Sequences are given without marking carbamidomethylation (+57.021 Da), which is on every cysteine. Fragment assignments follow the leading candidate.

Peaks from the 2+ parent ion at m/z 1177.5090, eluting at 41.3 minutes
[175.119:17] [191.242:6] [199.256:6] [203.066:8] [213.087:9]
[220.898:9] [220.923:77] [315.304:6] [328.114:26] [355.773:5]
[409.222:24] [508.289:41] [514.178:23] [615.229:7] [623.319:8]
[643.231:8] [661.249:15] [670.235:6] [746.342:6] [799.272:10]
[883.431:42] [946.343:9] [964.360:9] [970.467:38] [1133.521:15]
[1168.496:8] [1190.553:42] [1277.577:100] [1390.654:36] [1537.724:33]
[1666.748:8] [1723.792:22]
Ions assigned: y1 = 175.119; y3 = 409.222; y4 = 508.289; y5 = 623.319; y7 = 883.431; y8 = 970.467; y9 = 1133.521; y10 = 1190.553; y11 = 1277.577; y12 = 1390.654; y13 = 1537.724; y14 = 1666.748; y15 = 1723.792; b2 = 203.066; b9 = 964.360; b7-H2O = 670.235; b8-H2O = 799.272; b9-H2O = 946.343; parent-H2O^2+ = 1168.496; internal PD = 213.087; internal PDD = 328.114; internal PDDGE = 514.178; internal PDDGEF = 661.249
Leading candidate: SDTPDDGEFISGYSPYDVAYR (0.99)
Chemical formula: C104H144N24O39 | Monoisotopic mass: 2353.0023 Da | Error: +0.5 ppm | Intensity explained: 81% | Bond coverage: 14 of 20 | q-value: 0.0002 | From protein: Putative transmembrane protein (BN1205_051880, B9QH52) | Species: Toxoplasma gondii | Measured neutral mass: 2353.003 Da | Stretches of unproven order: S1-D2, T3-D6, P15-Y16, A19-Y20

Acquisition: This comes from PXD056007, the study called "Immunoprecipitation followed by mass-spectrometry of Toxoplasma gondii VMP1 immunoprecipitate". Sample: Toxoplasma gondii RH. Sample details: strain: RH TIR1; material: tachyzoites grown in human foreskin fibroblasts; genotype: VMP1 auxin-inducible degron, HA-tagged; treatment: no auxin (IAA); time: 48 h post-infection; extract: anti-HA immunoprecipitate. Digestion of the proteins employed trypsin. Fragmentation by HCD; spectra measured on Q Exactive HF.